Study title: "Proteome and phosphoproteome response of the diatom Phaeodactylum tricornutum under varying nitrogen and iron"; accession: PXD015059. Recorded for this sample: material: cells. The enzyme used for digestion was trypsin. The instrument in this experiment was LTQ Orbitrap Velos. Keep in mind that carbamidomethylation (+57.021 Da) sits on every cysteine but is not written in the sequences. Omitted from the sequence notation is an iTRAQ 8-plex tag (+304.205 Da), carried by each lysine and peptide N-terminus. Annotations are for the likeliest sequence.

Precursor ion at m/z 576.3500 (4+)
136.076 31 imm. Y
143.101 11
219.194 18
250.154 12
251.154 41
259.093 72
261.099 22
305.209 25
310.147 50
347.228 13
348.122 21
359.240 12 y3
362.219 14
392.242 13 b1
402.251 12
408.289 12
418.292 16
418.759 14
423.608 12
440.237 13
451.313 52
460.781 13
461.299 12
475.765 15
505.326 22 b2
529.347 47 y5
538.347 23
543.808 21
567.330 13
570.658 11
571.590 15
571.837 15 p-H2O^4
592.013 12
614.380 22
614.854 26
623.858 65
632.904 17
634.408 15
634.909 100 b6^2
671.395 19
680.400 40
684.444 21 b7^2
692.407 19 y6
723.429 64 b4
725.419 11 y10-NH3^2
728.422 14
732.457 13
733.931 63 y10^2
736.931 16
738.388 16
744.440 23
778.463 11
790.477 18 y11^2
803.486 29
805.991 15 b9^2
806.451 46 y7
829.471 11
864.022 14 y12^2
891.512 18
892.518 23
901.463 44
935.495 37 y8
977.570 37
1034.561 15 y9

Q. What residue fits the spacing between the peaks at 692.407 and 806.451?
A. Observed 114.044, residue mass 114.043, matched to asparagine (N).

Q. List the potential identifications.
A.
- SLAFIKVENYGIAIR (99%)